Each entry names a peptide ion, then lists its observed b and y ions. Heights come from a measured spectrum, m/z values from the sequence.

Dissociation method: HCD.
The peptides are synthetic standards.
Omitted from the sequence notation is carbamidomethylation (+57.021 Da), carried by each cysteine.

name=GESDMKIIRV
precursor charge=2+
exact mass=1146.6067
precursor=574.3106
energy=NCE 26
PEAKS
118.086/0.08 <y1>
187.071/0.27 <b2>
274.103/0.09 <b3>
274.187/0.13 <y2>
380.249/0.20 <y6++>
387.271/0.20 <y3>
389.130/0.14 <b4>
437.763/0.14 <y7++>
481.279/1.00 <y8++>
500.355/0.45 <y4>
515.771/0.30 <b9++>
520.171/0.12 <b5>
545.800/0.09 <y9++>
628.450/0.36 <y5>
759.491/0.35 <y6>
761.350/0.12 <b7>
961.550/0.36 <y8>
END

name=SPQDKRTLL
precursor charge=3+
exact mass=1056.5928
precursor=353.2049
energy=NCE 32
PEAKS
132.102/0.55 <y1>
185.092/0.11 <b2>
245.186/0.05 <y2>
315.719/0.08 <y5++>
346.234/0.02 <y3>
356.690/0.02 <b6++>
373.232/0.08 <y6++>
428.178/0.03 <b4>
437.261/0.13 <y7++>
485.788/0.64 <y8++>
502.335/0.20 <y4>
630.430/1.00 <y5>
745.457/0.91 <y6>
873.515/0.63 <y7>
END

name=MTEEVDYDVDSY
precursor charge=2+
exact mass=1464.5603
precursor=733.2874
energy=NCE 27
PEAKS
182.081/1.00 <y1>
233.095/0.10 <b2>
269.113/0.59 <y2>
384.140/0.10 <y3>
491.181/0.18 <b4>
590.249/0.14 <b5>
705.276/0.25 <b6>
868.339/0.19 <b7>
983.366/0.33 <b8>
END

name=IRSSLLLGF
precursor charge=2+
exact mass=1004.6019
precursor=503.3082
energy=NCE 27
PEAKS
166.086/0.92 <y1>
223.108/0.83 <y2>
335.716/0.04 <b6++>
336.192/0.13 <y3>
392.258/0.03 <b7++>
420.769/0.03 <b8++>
557.341/0.14 <b5>
670.425/0.80 <b6>
783.509/1.00 <b7>
840.530/0.48 <b8>
END

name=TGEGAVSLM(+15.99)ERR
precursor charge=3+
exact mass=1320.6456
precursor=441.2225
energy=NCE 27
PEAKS
159.076/0.40 <b2>
166.114/0.02 <y2++>
175.119/0.07 <y1>
288.119/0.09 <b3>
304.153/0.01 <y4++>
331.220/0.08 <y2>
345.140/0.01 <b4>
360.695/0.02 <y5++>
404.211/0.22 <y6++>
416.178/0.01 <b5>
453.745/0.20 <y7++>
489.263/0.13 <y8++>
517.774/1.00 <y9++>
582.296/0.68 <y10++>
610.806/0.96 <y11++>
END

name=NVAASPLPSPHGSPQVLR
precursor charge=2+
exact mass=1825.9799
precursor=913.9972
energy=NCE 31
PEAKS
175.119/0.08 <y1>
214.119/0.44 <b2>
285.156/0.39 <b3>
288.203/0.05 <y2>
356.193/0.28 <b4>
387.271/0.02 <y3>
443.225/0.19 <b5>
495.778/0.16 <y9++>
539.294/0.01 <y10++>
540.278/0.06 <b6>
587.820/0.50 <y11++>
612.383/0.14 <y5>
644.362/0.05 <y12++>
653.362/0.10 <b7>
692.888/0.47 <y13++>
699.415/0.05 <y6>
736.404/0.28 <y14++>
756.436/0.16 <y7>
771.923/0.10 <y15++>
807.442/0.23 <y16++>
893.495/0.04 <y8>
990.548/0.36 <y9>
1071.558/0.02 <b11>
1077.580/0.07 <y10>
1174.633/1.00 <y11>
1215.612/0.04 <b13>
1287.717/0.09 <y12>
1384.770/0.63 <y13>
1471.802/0.17 <y14>
1542.839/0.07 <y15>
1613.876/0.02 <y16>
END

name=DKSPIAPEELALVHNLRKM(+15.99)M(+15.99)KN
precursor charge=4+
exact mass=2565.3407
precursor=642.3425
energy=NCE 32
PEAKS
133.061/0.41 <y1>
244.129/0.58 <b2>
261.156/0.08 <y2>
278.117/0.04 <y4++>
331.161/0.39 <b3>
355.198/0.04 <b7++>
401.874/0.04 <y9+++>
419.719/0.03 <b8++>
428.214/0.08 <b4>
434.897/0.06 <y10+++>
472.592/0.06 <y11+++>
484.240/0.05 <b9++>
496.271/0.11 <y12+++>
533.778/0.04 <y8++>
533.966/0.04 <y13+++>
540.782/0.04 <b10++>
541.298/0.28 <b5>
555.227/0.03 <y4>
576.301/0.09 <b11++>
602.308/0.27 <y9++>
612.335/0.66 <b6>
632.843/0.04 <b12++>
651.842/0.30 <y10++>
652.345/1.00 <y16+++>
671.381/0.03 <b18+++>
676.024/0.13 <y17+++>
708.384/0.34 <y11++>
709.388/0.14 <b7>
743.903/0.67 <y12++>
746.070/0.18 <y19+++>
775.080/0.06 <y20+++>
800.445/0.33 <y13++>
838.430/0.16 <b8>
839.423/0.08 <y6>
864.966/0.26 <y14++>
929.487/0.21 <y15++>
967.473/0.34 <b9>
978.014/0.61 <y16++>
1013.532/0.28 <y17++>
1151.594/0.07 <b11>
1203.609/0.04 <y9>
END